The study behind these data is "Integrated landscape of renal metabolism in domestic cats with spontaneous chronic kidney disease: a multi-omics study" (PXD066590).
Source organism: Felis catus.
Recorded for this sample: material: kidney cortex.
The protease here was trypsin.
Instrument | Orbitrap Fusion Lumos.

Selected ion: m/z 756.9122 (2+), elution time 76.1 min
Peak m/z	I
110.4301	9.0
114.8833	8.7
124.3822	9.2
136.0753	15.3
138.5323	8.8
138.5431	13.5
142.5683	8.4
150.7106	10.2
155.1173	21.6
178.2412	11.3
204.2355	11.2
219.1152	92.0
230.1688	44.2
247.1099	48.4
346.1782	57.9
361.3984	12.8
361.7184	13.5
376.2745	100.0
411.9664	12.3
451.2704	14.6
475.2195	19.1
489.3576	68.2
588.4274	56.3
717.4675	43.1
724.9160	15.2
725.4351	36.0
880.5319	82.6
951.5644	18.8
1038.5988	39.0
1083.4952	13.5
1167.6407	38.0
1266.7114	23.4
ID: M[Oxidation]VVESAYEVIK[TMT6plex], probability 99%
Monoisotopic mass: 1511.8108 Da; Bonds covered: 9 of 10; Species: Felis catus
Peak annotations:
- Imm-Y, 136.0753
- a2, 219.1152
- whole tag, 230.1688
- b2, 247.1099
- b3, 346.1782
- y1, 376.2745
- b4, 475.2195
- y2, 489.3576
- y3, 588.4274
- y4, 717.4675
- y5, 880.5319
- y6, 951.5644
- y7, 1038.5988
- y8, 1167.6407
- y9, 1266.7114